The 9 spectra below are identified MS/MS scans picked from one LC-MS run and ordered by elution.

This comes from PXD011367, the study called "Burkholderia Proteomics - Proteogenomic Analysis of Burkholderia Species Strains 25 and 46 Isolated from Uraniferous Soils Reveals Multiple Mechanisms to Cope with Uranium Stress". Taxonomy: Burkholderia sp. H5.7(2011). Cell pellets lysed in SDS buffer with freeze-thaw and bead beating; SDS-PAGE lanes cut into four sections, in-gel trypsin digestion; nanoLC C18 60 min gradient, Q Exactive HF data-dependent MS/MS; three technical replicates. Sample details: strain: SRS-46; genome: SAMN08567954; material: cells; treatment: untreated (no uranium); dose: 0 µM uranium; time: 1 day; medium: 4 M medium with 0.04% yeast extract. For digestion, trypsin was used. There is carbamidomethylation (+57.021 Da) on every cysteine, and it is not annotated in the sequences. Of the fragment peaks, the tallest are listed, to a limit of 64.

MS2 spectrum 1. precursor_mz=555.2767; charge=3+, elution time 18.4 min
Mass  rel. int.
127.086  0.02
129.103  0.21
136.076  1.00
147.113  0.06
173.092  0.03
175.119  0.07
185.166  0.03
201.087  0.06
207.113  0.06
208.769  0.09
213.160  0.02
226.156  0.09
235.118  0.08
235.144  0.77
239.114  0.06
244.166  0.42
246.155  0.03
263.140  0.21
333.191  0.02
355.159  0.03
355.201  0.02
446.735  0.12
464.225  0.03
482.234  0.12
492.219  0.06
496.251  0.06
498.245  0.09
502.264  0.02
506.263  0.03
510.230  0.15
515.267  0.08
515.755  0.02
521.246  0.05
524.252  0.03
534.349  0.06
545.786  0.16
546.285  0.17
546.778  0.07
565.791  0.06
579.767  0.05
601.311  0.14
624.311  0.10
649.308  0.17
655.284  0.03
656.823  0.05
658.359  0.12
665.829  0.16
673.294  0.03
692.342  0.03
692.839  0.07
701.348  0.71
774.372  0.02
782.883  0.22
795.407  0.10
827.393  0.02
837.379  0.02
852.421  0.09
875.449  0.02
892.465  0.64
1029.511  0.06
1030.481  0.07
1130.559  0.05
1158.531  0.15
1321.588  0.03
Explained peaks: y1-H2O = 129.103; Y immonium = 136.076; y1 = 147.113; int(AT) = 173.092; int(AE) = 201.087; y2-H2O = 226.156; int(HP) = 235.118; a2 = 235.144; int(TH) = 239.114; y2 = 244.166; b2 = 263.140; y3-NH3 = 355.201; y8++ = 446.735; y9-H2O++ = 506.263; y9++ = 515.267; int(PHSAQ) = 521.246; y10++ = 565.791; y11++ = 601.311; int(PHSAQQ) = 649.308; y12-H2O++ = 656.823; y6 = 658.359; y12++ = 665.829; y13-H2O++ = 692.342; y13-NH3++ = 692.839; y13++ = 701.348; y14-NH3++ = 774.372; y14++ = 782.883; y7 = 795.407; y8-NH3 = 875.449; y8 = 892.465; y9 = 1029.511; y10 = 1130.559
Best candidate: VYAEATHPHSAQQPK
Certainty: very strong
Other possibilities: none close
Bonds covered: 11 of 14

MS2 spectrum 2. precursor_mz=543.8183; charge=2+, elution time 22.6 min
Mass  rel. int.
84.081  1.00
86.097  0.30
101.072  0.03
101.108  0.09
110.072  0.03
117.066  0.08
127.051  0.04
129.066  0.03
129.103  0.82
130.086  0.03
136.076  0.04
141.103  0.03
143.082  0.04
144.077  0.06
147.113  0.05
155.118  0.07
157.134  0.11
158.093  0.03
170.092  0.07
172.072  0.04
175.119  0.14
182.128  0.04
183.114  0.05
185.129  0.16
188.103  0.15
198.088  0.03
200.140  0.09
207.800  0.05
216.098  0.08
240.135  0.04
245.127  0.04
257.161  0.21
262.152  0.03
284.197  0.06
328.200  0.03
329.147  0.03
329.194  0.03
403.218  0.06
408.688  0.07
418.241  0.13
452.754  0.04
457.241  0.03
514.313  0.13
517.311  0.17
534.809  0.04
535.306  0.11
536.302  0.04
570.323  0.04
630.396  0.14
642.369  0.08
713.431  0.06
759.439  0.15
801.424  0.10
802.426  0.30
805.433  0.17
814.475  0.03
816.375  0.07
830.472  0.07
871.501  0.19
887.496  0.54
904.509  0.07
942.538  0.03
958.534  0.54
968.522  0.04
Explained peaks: K-NH3 immonium = 84.081; L/I immonium = 86.097; a1 = 101.108; y1-NH3 = 158.093; y1 = 175.119; b2-H2O = 182.128; b2-NH3 = 183.114; b2 = 200.140; b3-NH3 = 240.135; y2-NH3 = 245.127; b3 = 257.161; y2 = 262.152; b4 = 328.200; int(AGAE) = 329.147; y4 = 418.241; b5 = 457.241; y5 = 517.311; parent-H2O++ = 534.809; parent-NH3++ = 535.306; b6 = 570.323; y6 = 630.396; y7 = 759.439; y8 = 830.472; y9 = 887.496; y10 = 958.534
Best candidate: KAGAEIVGVSR
Certainty: very strong
Other possibilities: none close
Bonds covered: 9 of 10

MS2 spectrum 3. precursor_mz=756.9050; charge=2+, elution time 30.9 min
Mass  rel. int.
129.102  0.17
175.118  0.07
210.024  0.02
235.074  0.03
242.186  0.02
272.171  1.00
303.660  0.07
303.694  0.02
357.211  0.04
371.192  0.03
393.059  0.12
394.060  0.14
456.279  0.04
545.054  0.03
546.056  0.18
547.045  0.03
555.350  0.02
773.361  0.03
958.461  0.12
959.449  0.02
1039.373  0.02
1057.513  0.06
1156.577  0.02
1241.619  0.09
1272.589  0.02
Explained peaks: y1 = 175.118; b2 = 242.186; y2 = 272.171; b3 = 357.211; int(DVVG) = 371.192; b4 = 456.279; b5 = 555.350; y9 = 958.461; y10 = 1057.513; y11 = 1156.577; b12 = 1241.619
Best candidate: LKDVVGQGESIDPR
Certainty: strong
Other possibilities: none close
Bonds covered: 6 of 13

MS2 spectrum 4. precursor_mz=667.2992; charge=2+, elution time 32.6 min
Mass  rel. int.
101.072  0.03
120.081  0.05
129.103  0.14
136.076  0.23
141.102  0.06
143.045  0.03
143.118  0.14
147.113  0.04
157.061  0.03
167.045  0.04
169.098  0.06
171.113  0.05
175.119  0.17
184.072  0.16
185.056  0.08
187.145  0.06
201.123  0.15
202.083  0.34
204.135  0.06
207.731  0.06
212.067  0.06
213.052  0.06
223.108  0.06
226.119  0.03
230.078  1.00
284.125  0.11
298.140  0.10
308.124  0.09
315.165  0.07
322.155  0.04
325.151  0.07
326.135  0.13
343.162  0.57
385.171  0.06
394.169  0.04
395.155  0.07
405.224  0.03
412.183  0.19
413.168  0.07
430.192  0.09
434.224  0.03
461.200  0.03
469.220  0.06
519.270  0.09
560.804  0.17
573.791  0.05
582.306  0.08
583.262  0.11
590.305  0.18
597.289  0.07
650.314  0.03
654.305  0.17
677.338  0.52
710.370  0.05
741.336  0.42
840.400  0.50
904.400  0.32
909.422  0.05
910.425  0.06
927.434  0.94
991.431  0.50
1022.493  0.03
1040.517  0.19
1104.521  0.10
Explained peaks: F immonium = 120.081; Y immonium = 136.076; y1 = 175.119; int(LS) = 201.123; a2 = 202.083; b2-H2O = 212.067; b2-NH3 = 213.052; b2 = 230.078; a3 = 315.165; y2 = 322.155; b3-H2O = 325.151; b3-NH3 = 326.135; b3 = 343.162; y3-CH4SO = 405.224; b4-H2O = 412.183; b4-NH3 = 413.168; b4 = 430.192; y3 = 469.220; y4-CH4SO = 519.270; y4 = 583.262; y5-CH4SO = 590.305; y5 = 654.305; y6-CH4SO = 677.338; y6 = 741.336; y7-CH4SO = 840.400; y7 = 904.400; y8-CH4SO = 927.434; y8 = 991.431; y9-CH4SO = 1040.517; y9 = 1104.521
Best candidate: NDLSYSANFM(+15.99)R
Certainty: very strong
Other possibilities: none close
Bonds covered: 9 of 10

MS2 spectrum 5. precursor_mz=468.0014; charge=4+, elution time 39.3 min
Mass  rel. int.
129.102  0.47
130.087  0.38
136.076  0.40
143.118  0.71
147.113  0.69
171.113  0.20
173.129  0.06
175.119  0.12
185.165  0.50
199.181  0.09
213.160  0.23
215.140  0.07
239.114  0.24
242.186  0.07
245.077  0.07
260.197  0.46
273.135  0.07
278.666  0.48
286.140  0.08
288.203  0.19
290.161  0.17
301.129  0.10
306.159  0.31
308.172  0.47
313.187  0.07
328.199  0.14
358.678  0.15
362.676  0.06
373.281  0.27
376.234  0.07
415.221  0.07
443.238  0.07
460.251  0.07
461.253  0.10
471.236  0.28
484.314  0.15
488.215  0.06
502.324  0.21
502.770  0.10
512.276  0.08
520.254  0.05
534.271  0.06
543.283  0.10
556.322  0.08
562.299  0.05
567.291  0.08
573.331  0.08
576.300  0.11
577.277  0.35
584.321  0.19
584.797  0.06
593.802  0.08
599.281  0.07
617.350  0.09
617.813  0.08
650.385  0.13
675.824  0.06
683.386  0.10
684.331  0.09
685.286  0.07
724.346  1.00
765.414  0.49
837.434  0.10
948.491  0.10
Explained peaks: y1-H2O = 129.102; y1-NH3 = 130.087; Y immonium = 136.076; a2 = 143.118; y1 = 147.113; b2 = 171.113; int(LV-CO) = 185.165; int(LV) = 213.160; int(TH) = 239.114; y2-H2O = 242.186; int(DE) = 245.077; y2 = 260.197; int(HY-CO) = 273.135; b3-H2O = 290.161; int(HY) = 301.129; b3 = 308.172; y3 = 373.281; y7-H2O++ = 415.221; a4 = 443.238; b8++ = 461.253; b4 = 471.236; y4-H2O = 484.314; y4 = 502.324; b9-H2O++ = 502.770; y9-H2O++ = 534.271; y9++ = 543.283; a5 = 556.322; b10-H2O++ = 567.291; b10++ = 576.300; b5 = 584.321; y10-H2O++ = 584.797; y10++ = 593.802; y5 = 617.350; b11-H2O++ = 617.813; b6 = 683.386; b12++ = 684.331; y8 = 948.491
Best candidate: GLHYLVTHTETDELLK
Certainty: very strong
Other possibilities: none close
Bonds covered: 13 of 15

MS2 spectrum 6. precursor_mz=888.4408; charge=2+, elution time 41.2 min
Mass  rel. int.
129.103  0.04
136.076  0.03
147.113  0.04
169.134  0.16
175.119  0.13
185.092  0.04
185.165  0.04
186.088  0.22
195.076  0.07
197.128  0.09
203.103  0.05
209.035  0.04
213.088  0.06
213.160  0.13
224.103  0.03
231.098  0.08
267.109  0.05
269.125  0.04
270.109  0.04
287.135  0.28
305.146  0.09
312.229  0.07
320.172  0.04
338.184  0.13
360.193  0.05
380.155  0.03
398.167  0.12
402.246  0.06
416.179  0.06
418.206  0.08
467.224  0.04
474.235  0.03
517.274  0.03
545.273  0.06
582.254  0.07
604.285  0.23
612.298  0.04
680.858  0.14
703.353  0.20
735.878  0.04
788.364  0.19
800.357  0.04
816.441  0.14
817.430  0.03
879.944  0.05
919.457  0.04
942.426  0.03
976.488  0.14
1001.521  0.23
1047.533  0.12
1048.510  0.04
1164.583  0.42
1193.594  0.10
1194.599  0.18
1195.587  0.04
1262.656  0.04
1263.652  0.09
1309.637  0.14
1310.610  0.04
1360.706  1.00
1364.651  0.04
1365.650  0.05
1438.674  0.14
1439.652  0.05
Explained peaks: Y immonium = 136.076; int(PV-CO) = 169.134; y1 = 175.119; int(IV-CO) = 185.165; int(GQ) = 186.088; int(PV) = 197.128; a2 = 203.103; b2-H2O = 213.088; int(IV) = 213.160; b2 = 231.098; int(TGQ-H2O) = 269.125; b3-H2O = 270.109; int(TGQ) = 287.135; int(PVY) = 360.193; b4-H2O = 398.167; b4 = 416.179; y3 = 418.206; int(PVYN) = 474.235; int(PVYNA) = 545.273; y4 = 604.285; b6 = 612.298; y11++ = 680.858; y5 = 703.353; y12-H2O++ = 735.878; y6 = 816.441; b9-H2O = 942.426; y8 = 1001.521; y9 = 1164.583; y10 = 1263.652; y11 = 1360.706
Best candidate: ETGQPVYNAIVWQDR
Certainty: very strong
Other possibilities: none close
Bonds covered: 10 of 14

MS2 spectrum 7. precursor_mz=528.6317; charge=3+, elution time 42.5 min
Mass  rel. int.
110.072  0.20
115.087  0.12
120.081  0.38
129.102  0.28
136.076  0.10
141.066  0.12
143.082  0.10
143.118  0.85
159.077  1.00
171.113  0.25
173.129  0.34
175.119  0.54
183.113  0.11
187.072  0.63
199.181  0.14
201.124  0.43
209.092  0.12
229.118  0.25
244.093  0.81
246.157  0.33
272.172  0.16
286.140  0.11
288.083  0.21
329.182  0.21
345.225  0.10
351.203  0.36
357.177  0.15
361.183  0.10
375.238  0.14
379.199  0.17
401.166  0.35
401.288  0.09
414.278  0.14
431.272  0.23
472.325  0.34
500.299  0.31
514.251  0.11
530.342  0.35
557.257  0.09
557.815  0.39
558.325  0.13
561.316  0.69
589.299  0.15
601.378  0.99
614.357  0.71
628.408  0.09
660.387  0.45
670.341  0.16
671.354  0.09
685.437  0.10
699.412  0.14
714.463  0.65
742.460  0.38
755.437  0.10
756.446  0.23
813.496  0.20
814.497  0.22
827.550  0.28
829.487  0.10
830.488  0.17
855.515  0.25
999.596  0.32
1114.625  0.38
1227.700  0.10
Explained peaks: int(GI-CO) = 143.118; a2 = 159.077; int(GI) = 171.113; y1 = 175.119; b2 = 187.072; int(LD-CO) = 201.124; int(LD) = 229.118; b3 = 244.093; int(LDG) = 286.140; int(DGD) = 288.083; a4 = 329.182; b4 = 357.177; int(LDGD) = 401.166; y7++ = 414.278; y3 = 431.272; y9++ = 500.299; y4 = 530.342; y10++ = 557.815; y5 = 601.378; y11++ = 614.357; y13++ = 699.412; y6 = 714.463; y7 = 827.550; y9 = 999.596; y10 = 1114.625; y11 = 1227.700
Best candidate: DAGILDGDLLAVQKR
Certainty: very strong
Other possibilities: none close
Bonds covered: 11 of 14

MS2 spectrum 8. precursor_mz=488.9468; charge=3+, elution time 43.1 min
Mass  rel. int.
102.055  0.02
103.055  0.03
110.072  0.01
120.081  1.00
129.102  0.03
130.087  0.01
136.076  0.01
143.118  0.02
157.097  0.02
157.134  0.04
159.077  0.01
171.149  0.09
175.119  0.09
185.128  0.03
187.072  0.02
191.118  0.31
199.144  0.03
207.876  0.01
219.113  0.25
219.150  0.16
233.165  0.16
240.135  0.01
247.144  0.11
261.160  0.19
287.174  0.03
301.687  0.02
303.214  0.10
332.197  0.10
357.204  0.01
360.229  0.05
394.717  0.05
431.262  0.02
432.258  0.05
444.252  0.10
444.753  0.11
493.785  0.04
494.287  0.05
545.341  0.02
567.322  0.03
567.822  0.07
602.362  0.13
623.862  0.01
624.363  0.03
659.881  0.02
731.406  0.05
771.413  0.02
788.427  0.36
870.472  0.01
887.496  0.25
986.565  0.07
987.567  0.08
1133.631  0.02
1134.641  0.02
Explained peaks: E immonium = 102.055; F immonium = 120.081; int(VG-CO) = 129.102; int(VG) = 157.097; int(AL-CO) = 157.134; int(GE-CO) = 159.077; int(VV-CO) = 171.149; y1 = 175.119; int(AL) = 185.128; int(GE) = 187.072; a2 = 191.118; int(VV) = 199.144; b2 = 219.113; int(FV-CO) = 219.150; int(LF-CO) = 233.165; int(FV) = 247.144; int(LF) = 261.160; y5++ = 301.687; y2 = 303.214; b3 = 332.197; y6-H2O++ = 357.204; int(LFV) = 360.229; y7++ = 394.717; y3 = 432.258; y8++ = 444.252; y8++ isotope = 444.753; y9++ = 493.785; y9++ isotope = 494.287; y4 = 545.341; y10++ = 567.322; y5 = 602.362; y11++ = 623.862; y6 = 731.406; y7 = 788.427; y8-NH3 = 870.472; y8 = 887.496; y9 = 986.565; y9 isotope = 987.567; y10 = 1133.631; y10 isotope = 1134.641
Best candidate: FALFVVGEGIEKR
Certainty: very strong
Other possibilities: none close
Bonds covered: 11 of 12

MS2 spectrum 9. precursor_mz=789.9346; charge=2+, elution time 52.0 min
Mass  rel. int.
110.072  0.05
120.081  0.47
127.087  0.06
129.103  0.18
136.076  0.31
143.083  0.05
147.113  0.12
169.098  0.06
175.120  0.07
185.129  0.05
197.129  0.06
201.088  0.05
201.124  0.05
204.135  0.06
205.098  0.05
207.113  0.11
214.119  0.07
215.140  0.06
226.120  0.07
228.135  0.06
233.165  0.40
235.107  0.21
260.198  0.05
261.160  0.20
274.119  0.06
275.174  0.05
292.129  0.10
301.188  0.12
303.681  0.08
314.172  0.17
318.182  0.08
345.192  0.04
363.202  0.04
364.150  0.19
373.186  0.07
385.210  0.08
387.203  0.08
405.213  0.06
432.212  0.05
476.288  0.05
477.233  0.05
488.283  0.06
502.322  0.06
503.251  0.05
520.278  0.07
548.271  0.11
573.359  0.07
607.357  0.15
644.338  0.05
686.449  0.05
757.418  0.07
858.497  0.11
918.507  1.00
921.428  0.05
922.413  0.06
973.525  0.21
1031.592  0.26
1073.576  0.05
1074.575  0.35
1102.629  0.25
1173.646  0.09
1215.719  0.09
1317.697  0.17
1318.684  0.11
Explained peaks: Y immonium = 136.076; y1 = 175.120; a2 = 207.113; b2 = 235.107; int(AEL) = 314.172; b3 = 364.150; int(AELA) = 385.210; b4 = 477.233; a5 = 520.278; b5 = 548.271; y5 = 607.357; y8 = 918.507; y9 = 1031.592; y10 = 1102.629; y11 = 1215.719
Best candidate: YAELALPVDVLYGR
Certainty: very strong
Other possibilities: none close
Bonds covered: 7 of 13